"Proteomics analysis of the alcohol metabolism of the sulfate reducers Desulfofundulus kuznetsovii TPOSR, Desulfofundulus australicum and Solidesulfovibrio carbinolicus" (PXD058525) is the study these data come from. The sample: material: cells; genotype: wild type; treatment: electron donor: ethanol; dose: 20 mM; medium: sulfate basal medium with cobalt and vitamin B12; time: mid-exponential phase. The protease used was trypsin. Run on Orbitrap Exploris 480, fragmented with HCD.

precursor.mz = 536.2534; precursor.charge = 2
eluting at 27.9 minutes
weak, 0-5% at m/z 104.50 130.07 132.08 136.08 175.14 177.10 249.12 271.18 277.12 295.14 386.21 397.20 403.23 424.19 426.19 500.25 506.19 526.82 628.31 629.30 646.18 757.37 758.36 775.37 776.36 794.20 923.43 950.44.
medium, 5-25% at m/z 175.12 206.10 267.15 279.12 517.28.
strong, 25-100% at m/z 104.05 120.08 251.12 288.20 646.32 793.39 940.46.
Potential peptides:
* MFFENDIR, probability 0.99
Elemental formula: C48H70N12O14S; Calculated monoisotopic mass: 1070.4855 Da; Share of listed intensity explained: 91%; Backbone bonds with an ion: 7 of 7; From protein: Phenylalanine--tRNA ligase alpha subunit (pheS, A0A4P6HMY0); Order not shown by the fragments: none
Identified fragments: y1 = 175.12; y2 = 288.20; y3 = 403.23; y4 = 517.28; y5 = 646.32; y6 = 793.39; y6^2 = 397.20; y7 = 940.46; b2 = 279.12; b3 = 426.19; y2-NH3 = 271.18; y3-NH3 = 386.21; y4-NH3 = 500.25; y5-H2O = 628.31; y6-H2O = 775.37; y6-NH3 = 776.36; y7-NH3 = 923.43; a2 = 251.12; int FE-CO = 249.12; int FF-CO = 267.15; int FE = 277.12; int FF = 295.14; int FFE = 424.19; int FEND = 506.19; Imm-M = 104.05; Imm-F = 120.08